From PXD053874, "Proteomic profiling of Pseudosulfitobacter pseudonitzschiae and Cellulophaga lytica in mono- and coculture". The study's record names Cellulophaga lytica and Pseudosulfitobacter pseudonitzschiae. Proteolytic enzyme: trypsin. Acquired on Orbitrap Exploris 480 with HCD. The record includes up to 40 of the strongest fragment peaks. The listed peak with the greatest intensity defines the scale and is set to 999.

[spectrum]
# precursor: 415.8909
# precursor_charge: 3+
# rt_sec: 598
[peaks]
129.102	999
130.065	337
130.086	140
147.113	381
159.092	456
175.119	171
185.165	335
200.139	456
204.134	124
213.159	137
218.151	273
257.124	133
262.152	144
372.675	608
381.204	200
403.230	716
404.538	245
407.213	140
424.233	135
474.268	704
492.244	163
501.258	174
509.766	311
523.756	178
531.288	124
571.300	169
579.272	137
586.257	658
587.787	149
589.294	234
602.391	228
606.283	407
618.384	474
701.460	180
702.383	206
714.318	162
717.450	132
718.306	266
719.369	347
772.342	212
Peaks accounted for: 175.119 y1 +R, 262.152 y2 +S, 492.244 y4 +TE, 606.283 y5 +N, 719.369 y6 +I, 424.233 y7++ +K, 509.766 y9++ +GN, 501.258 y9-NH3++, 200.139 a2
Ranked matches:
- NLGNKINTESR	confident, 99%
Modified residues: none
Theoretical neutral mass: 1244.6473 Da
Share of listed intensity explained: 20%
Backbone bonds with an ion: 7 of 10
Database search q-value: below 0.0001
Organism: Cellulophaga lytica
Observed mass: 1244.651 Da
Probable co-eluting peptide: AQRDDWAGQAK, 3+, precursor 415.87. Ions: 147.113 y1, 218.151 y2, 403.230 y4, 474.268 y5, 586.257 b5, 772.342 b6